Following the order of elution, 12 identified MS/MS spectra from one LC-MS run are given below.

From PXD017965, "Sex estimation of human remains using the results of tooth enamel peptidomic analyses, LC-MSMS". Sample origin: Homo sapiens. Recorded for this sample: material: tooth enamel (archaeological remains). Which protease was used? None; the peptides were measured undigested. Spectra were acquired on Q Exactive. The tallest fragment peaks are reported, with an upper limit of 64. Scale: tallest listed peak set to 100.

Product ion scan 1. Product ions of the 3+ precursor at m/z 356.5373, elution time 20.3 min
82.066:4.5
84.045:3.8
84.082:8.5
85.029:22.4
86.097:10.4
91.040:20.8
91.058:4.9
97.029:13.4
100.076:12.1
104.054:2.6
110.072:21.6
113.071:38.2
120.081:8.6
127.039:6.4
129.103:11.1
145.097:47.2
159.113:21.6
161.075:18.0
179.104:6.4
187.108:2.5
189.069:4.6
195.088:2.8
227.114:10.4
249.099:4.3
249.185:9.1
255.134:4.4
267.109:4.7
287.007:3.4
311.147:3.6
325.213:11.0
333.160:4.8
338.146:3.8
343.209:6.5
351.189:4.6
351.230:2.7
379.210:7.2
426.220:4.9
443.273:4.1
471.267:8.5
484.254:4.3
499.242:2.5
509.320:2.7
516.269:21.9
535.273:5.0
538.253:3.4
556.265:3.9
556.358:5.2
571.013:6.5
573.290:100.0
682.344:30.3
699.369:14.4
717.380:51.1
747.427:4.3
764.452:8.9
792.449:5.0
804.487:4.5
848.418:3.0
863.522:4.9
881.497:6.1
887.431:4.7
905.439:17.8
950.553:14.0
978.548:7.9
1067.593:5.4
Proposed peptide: SVRQLKEHA
Chance of being right: 90%
Lower-ranked matches: none found
Error: +1.6 ppm
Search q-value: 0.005
Order not fixed by the main ion series: S1-V2, K6-E7
Peak identities: imm E-H2O 84.045; imm K-NH3 84.082; imm L/I 86.097; imm H 110.072; a2 159.113; b2 187.108; y2 227.114; y3-H2O 338.146; b3 343.209; a4 443.273; b4 471.267; y4 484.254; y7 881.497; a8 950.553; b8 978.548; prec 1067.593

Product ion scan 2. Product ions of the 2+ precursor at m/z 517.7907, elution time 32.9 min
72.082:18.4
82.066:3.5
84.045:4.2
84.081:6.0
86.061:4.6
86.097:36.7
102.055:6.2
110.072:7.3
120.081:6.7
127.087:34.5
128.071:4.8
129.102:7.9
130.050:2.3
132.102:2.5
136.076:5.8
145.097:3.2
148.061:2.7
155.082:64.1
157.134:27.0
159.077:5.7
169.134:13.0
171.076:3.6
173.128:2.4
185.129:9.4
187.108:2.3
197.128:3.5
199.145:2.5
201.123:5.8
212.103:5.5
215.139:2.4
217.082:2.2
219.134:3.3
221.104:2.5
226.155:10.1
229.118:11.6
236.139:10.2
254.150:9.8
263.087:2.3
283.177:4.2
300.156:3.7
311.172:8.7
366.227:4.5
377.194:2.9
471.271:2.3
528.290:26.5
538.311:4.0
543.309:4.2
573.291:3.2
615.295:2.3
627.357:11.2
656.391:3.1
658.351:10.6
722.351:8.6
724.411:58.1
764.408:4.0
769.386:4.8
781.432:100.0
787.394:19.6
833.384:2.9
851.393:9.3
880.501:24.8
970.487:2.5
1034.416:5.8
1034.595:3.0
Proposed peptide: GPVGPVGARGPA
Chance of being right: 99%
Lower-ranked matches: none found
Error: -0.0 ppm
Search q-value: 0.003
Order not fixed by the main ion series: G1-P2, A8-G10, P11-A12
Peak identities: imm V 72.082; a2 127.087; b2 155.082; internal-PV-CO 169.134; y2 187.108; internal-PV 197.128; a3 226.155; b3-H2O 236.139; b3 254.150; a4 283.177; b4 311.172; y5 471.271; y6 528.290; internal-PVGARG 538.311; y7 627.357; y8 724.411; y9-NH3 764.408; y9 781.432; y10 880.501

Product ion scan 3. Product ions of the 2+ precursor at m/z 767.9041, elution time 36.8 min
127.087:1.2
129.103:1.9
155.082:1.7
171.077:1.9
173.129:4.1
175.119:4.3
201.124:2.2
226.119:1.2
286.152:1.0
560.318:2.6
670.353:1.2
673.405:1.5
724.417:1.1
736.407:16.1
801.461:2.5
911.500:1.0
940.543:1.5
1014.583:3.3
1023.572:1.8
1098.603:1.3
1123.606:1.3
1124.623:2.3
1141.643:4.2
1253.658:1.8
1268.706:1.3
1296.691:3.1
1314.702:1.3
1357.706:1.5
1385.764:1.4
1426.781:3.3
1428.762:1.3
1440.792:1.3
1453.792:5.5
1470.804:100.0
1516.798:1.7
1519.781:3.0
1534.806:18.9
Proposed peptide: SLETM[+15.9949]RQLGSLQR
Chance of being right: 90%
Lower-ranked matches: none found
Error: +0.2 ppm
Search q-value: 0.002
Order not fixed by the main ion series: S1-L2, E3-R6, G9-Q12
Peak identities: a2 173.129; y1 175.119; b2 201.124; y2-NH3 286.152; y5 560.318; b6-CH4SO 670.353; y6 673.405; y7 801.461; b8-CH4SO 911.500; y8-NH3 940.543; y10-CH4SO 1141.643; b12-CH4SO 1296.691; prec 1534.806

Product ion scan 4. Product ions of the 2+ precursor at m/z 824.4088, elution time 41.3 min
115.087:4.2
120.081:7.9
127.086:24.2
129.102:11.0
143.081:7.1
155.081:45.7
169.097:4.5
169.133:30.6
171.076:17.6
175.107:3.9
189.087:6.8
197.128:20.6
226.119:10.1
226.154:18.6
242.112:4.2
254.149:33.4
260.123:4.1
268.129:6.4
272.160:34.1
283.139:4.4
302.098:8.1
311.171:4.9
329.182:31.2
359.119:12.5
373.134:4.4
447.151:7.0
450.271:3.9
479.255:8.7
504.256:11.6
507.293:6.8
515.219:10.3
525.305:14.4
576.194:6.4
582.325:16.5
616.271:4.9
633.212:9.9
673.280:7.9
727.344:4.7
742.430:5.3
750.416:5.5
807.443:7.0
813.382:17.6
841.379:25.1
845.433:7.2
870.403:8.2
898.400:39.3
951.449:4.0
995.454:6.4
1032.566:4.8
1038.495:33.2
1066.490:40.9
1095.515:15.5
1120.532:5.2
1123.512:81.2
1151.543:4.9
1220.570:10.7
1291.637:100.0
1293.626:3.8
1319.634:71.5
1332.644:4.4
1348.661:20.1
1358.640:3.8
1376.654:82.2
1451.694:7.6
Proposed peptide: GDRGETGPAGPAGPVGPVG
Chance of being right: 99%
Lower-ranked matches: none found
Error: +1.1 ppm
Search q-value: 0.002
Order not fixed by the main ion series: G1-E5, P8-A9, V18-G19
Peak identities: internal-GP-CO 127.086; internal-GP 155.081; internal-PA 169.097; internal-PV-CO 169.133; y2 175.107; internal-PV 197.128; internal-GPA 226.119; y3-H2O 254.149; y3 272.160; internal-GPAG 283.139; y4-H2O 311.171; y4 329.182; internal-PVGPV 450.271; b5 515.219; y6 525.305; y7 582.325; b6 616.271; b7 673.280; y9 750.416; y10 807.443; a9 813.382; b9 841.379; a10 870.403; b10 898.400; b11 995.454; a12 1038.495; b12 1066.490; a13 1095.515; b13 1123.512; b14 1220.570; a15 1291.637; b15 1319.634; a16 1348.661; b16-H2O 1358.640; b16 1376.654

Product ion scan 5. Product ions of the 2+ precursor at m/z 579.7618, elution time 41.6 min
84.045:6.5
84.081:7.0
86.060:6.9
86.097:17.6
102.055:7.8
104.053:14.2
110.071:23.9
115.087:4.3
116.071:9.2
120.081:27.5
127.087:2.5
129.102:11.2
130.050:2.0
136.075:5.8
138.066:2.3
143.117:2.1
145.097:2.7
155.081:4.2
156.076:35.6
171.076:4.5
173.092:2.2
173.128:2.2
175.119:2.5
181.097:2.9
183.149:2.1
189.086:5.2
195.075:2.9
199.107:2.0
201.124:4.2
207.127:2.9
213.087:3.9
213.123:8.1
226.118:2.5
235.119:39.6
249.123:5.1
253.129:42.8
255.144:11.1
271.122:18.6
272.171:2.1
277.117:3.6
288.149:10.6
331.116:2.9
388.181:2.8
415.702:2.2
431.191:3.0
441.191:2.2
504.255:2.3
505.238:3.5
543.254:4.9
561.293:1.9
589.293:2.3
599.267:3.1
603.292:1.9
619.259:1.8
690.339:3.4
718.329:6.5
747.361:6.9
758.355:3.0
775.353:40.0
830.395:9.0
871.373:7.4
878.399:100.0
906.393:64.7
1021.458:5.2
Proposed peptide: MRPGFEGMPH
Chance of being right: 99%
Lower-ranked matches: none found
Error: -1.7 ppm
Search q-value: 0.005
Order not fixed by the main ion series: M1-R2, P3-F5
Peak identities: imm E-H2O 84.045; imm E 102.055; imm M 104.053; imm H 110.071; imm F 120.081; internal-PG-CO 127.087; y1-H2O 138.066; internal-PG 155.081; y1 156.076; y2-H2O 235.119; internal-FE-CO 249.123; y2 253.129; b2-NH3 271.122; internal-FE 277.117; b2 288.149; b7 2+ 388.181; internal-PGFE 431.191; y4 441.191; y9-H2O 2+ 505.238; a5 561.293; b5 589.293; a6 690.339; b6 718.329; a7 747.361; b7 775.353; y8 871.373; a8 878.399; b8 906.393

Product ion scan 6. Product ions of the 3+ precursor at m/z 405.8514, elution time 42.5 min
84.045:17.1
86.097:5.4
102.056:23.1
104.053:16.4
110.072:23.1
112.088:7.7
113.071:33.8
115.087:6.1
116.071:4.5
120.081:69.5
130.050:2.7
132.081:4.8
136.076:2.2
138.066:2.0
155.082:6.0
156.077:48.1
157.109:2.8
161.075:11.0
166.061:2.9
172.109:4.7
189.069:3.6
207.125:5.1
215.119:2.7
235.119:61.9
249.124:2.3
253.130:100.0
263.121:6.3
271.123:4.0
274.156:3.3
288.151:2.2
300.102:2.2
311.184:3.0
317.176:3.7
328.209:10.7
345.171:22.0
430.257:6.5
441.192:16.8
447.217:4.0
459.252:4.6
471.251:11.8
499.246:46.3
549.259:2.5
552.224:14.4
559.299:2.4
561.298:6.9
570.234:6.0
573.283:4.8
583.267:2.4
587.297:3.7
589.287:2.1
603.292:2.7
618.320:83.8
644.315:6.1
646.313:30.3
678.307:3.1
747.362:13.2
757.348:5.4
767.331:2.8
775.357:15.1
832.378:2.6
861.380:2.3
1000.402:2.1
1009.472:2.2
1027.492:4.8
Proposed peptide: GMRPGFEGMPH
Chance of being right: 99%
Lower-ranked matches: none found
Error: -0.1 ppm
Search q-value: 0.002
Order not fixed by the main ion series: G1-M2, P4-G5
Peak identities: imm E-H2O 84.045; imm E 102.056; imm M 104.053; imm H 110.072; imm R-NH3 112.088; imm F 120.081; y1-H2O 138.066; internal-PG 155.082; y1 156.077; a2 161.075; b2 189.069; y2-H2O 235.119; y2 253.130; internal-MR 288.151; internal-RPG 311.184; a3 317.176; b3 345.171; y4 441.192; a5 471.251; b5 499.246; y5-H2O 552.224; y5 570.234; a6 618.320; b6 646.313; a7 747.362; b7-H2O 757.348; b7 775.357; b8 832.378; y9-H2O 1009.472

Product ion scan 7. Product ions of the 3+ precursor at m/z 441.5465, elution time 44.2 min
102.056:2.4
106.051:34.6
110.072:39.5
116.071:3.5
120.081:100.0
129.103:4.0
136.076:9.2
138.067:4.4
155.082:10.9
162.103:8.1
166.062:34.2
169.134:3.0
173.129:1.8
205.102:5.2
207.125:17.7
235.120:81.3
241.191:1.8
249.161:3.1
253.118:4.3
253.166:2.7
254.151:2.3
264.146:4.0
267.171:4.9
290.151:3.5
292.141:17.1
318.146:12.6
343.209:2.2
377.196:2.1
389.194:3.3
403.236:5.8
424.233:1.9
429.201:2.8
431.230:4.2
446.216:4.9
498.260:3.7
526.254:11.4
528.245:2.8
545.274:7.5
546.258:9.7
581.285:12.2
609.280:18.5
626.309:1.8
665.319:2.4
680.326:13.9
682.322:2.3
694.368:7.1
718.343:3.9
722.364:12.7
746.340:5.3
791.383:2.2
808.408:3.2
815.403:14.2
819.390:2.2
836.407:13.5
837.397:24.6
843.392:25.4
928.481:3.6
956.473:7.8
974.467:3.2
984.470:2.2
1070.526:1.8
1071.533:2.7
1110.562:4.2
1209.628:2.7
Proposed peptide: PHPGHPGYINFS
Chance of being right: 99%
Lower-ranked matches: none found
Error: -2.0 ppm
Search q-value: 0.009
Order not fixed by the main ion series: P1-H2, P3-G4, P6-G7
Peak identities: y1 106.051; imm H 110.072; imm F 120.081; imm Y 136.076; internal-PG 155.082; a2 207.125; b2 235.120; y2 253.118; internal-HPG 292.141; internal-PGY 318.146; b4 389.194; internal-HPGH 429.201; internal-PGYI 431.230; internal-PGHPG 446.216; a5 498.260; b5 526.254; internal-PGYIN 545.274; internal-PGHPGY 609.280; b7 680.326; y6-H2O 682.322; b8 843.392; a9 928.481; b9 956.473; b10 1070.526

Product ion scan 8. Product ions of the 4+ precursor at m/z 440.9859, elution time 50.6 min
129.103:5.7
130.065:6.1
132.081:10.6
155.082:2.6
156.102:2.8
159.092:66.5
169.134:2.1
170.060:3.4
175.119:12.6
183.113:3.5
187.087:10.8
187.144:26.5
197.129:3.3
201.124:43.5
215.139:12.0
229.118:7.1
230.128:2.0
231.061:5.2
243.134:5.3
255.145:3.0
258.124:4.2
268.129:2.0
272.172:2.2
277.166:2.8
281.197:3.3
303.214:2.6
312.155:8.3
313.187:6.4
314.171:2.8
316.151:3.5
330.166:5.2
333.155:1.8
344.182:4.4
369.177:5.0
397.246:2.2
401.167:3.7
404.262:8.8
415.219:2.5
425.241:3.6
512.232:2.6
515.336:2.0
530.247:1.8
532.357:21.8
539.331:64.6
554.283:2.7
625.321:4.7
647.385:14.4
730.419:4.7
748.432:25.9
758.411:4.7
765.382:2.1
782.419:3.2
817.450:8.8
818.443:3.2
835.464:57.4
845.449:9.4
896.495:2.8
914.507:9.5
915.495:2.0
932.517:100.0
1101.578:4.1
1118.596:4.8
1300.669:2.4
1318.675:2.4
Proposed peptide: DLTLEAWPSTDKTKR
Chance of being right: 99%
Lower-ranked matches: none found
Error: +2.3 ppm
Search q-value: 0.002
Order not fixed by the main ion series: D1-L2, E5-A6
Peak identities: imm W 159.092; y1 175.119; internal-LT-CO 187.144; internal-LT-H2O 197.129; a2 201.124; internal-LT 215.139; b2 229.118; internal-AW-CO 230.128; internal-LE 243.134; internal-AW 258.124; y2 303.214; b3-H2O 312.155; internal-LEA 314.171; b3 330.166; internal-TLE 344.182; internal-PSTD 401.167; y3 404.262; internal-TLEA 415.219; b4-H2O 425.241; y4 532.357; b5-H2O 554.283; b6-H2O 625.321; y5 647.385; y6-H2O 730.419; y6 748.432; y7-H2O 817.450; y7-NH3 818.443; y7 835.464; y8-H2O 914.507; y8-NH3 915.495; y8 932.517; y9-NH3 1101.578; y9 1118.596; y11-H2O 1300.669; y11 1318.675

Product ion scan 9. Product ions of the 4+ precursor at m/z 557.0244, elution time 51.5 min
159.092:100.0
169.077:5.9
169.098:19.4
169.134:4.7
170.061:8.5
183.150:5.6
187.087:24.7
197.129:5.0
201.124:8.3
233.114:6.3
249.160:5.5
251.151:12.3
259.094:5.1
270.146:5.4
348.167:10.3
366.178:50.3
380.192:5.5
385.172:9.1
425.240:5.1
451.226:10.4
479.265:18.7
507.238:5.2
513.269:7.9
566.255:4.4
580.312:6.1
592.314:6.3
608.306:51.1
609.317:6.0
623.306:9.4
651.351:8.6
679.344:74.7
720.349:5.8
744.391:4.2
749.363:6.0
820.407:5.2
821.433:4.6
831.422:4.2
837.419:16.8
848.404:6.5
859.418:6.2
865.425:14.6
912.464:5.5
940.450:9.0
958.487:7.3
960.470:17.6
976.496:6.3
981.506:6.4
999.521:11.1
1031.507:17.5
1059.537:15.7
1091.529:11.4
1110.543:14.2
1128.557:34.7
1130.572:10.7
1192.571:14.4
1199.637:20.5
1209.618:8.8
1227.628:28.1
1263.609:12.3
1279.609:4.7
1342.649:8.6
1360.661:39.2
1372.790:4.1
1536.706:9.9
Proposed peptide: DLHLEAWPATDKTKQEEVD
Chance of being right: 99%
Lower-ranked matches: none found
Error: +1.7 ppm
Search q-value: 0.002
Order not fixed by the main ion series: D1-H3, T13-E17, V18-D19
Peak identities: imm W 159.092; internal-PA 169.098; a2 201.124; y2 233.114; internal-LH 251.151; internal-EE 259.094; internal-PAT 270.146; b3-H2O 348.167; b3 366.178; internal-HLE 380.192; internal-PATD 385.172; b4 479.265; internal-PATDK 513.269; a5 580.312; b5 608.306; y11-H2O 2+ 623.306; a6 651.351; b6 679.344; y7 848.404; b7 865.425; y8-H2O 958.487; y8 976.496; y9 1091.529; y10 1192.571; y11 1263.609; y12-H2O 1342.649; y12 1360.661

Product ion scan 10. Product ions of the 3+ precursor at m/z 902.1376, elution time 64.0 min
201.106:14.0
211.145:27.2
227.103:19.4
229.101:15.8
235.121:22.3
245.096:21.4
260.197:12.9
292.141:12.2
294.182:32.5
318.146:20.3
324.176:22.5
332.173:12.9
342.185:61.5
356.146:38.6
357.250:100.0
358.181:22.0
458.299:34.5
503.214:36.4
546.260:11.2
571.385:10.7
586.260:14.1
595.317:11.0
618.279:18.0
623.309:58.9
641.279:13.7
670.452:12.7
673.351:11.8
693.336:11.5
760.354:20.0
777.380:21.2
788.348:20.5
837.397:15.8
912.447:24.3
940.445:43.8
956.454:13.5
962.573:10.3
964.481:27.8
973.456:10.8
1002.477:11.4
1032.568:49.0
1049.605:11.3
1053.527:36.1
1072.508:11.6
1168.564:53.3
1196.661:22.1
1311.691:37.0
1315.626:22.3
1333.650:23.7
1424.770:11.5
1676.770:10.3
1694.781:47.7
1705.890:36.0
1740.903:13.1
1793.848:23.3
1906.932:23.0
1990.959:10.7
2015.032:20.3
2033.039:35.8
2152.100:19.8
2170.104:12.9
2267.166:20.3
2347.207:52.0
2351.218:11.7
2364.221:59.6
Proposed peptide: MPLPPHPGHPGYINFSYEVLTPLK
Chance of being right: 99%
Lower-ranked matches: none found
Error: +1.0 ppm
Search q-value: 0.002
Order not fixed by the main ion series: M1-P2, P4-H6, P7-H9, P10-N14, F15-E18, L23-K24
Peak identities: a2 201.106; b2 229.101; y2 260.197; internal-HPG 292.141; internal-PGY 318.146; b3-H2O 324.176; internal-PPH 332.173; b3 342.185; y3 357.250; y4 458.299; y5 571.385; internal-PPHPGH 623.309; y6 670.452; b6 673.351; b9 964.481; y9-NH3 1032.568; y10 1196.661; y18-NH3 2015.032; y19-NH3 2152.100

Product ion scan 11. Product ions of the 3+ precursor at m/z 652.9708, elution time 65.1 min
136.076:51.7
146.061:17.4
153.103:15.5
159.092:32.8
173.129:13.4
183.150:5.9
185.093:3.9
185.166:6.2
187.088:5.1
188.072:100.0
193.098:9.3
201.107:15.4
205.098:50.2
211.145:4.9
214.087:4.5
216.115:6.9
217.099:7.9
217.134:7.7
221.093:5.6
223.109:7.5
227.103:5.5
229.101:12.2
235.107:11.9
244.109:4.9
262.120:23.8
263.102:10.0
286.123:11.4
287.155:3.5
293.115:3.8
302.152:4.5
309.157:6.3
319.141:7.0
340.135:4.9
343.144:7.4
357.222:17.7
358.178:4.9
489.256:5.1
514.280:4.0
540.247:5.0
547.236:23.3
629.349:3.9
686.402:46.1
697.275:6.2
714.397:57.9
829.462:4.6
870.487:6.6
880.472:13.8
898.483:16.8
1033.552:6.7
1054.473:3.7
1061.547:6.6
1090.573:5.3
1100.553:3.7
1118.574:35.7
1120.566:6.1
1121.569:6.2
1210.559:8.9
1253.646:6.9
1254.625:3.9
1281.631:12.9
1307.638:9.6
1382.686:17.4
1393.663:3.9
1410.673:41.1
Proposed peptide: SIRPPYPSYGYEPMGGW
Chance of being right: 99%
Lower-ranked matches: none found
Error: +1.5 ppm
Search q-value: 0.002
Order not fixed by the main ion series: S1-R3, P4-Y6, P7-S8, P13-M14
Peak identities: imm Y 136.076; imm W 159.092; a2 173.129; internal-PS 185.093; y1-H2O 187.088; internal-YG-CO 193.098; internal-PM-CO 201.107; y1 205.098; internal-YG 221.093; internal-EP 227.103; internal-PM 229.101; y2-H2O 244.109; y2 262.120; internal-PMG 286.123; internal-YE 293.115; y3 319.141; internal-PMGG 343.144; b3 357.222; internal-PPY 358.178; internal-RPPY 514.280; y5 547.236; a6 686.402; b6 714.397; a8 870.487; b8-H2O 880.472; b8 898.483; a9 1033.552; b9 1061.547; a10 1090.573; b10-H2O 1100.553; b10 1118.574; b11 1281.631; a12 1382.686; b12 1410.673

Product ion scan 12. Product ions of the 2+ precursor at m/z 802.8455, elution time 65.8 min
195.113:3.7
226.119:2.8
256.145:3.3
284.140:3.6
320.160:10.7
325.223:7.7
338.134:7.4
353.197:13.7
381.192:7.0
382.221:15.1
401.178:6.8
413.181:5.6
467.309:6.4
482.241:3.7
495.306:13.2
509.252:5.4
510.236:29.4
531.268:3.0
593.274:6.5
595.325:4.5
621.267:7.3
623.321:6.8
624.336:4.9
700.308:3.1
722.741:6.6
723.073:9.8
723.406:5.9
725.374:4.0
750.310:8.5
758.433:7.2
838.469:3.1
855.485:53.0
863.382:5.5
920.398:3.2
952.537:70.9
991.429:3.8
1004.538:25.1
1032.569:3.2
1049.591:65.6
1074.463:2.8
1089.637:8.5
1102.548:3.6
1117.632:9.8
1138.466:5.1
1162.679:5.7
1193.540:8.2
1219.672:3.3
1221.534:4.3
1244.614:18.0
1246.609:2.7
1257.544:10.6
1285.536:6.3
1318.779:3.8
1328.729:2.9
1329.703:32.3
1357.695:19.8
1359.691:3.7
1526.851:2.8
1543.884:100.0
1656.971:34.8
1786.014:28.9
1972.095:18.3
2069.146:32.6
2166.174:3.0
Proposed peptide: REDPMAYGAM[+15.9949]FPGF
Chance of being right: 90%
Lower-ranked matches: none found
Error: -2.2 ppm
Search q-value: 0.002
Order not fixed by the main ion series: R1-D3, P4-A6, Y7-G8, P12-F14
Peak identities: y3 320.160; b3 401.178; b6 700.308; b8 920.398; b9 991.429; b10-CH4SO 1074.463; b10 1138.466; b11-CH4SO 1221.534; a11 1257.544; b11 1285.536